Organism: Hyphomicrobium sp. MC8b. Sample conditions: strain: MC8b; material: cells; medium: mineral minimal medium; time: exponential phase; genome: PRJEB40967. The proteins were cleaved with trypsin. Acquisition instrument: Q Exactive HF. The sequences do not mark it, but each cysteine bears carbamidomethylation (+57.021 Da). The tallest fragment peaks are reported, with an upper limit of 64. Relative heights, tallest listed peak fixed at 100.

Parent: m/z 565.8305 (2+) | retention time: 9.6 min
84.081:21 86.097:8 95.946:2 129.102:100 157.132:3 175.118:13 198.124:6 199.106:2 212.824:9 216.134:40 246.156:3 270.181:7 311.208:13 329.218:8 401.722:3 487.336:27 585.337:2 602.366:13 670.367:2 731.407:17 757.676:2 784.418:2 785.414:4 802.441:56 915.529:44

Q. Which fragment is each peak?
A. immonium K-NH3 (84.081), immonium L/I (86.097), y1 (175.118), b2-H2O (198.124), b2-NH3 (199.106), b2 (216.134), y2 (246.156), b3-H2O (311.208), b3 (329.218), y7++ (401.722), y4 (487.336), y5-NH3 (585.337), y5 (602.366), y6 (731.407), y7-NH3 (785.414), y7 (802.441), y8 (915.529)

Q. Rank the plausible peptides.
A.
#1 SKIAEDKIAR: 0.99

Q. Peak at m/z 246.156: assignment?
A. The peak at m/z 246.156 belongs to y2, i.e. the last 2 residues (AR), charge 1+.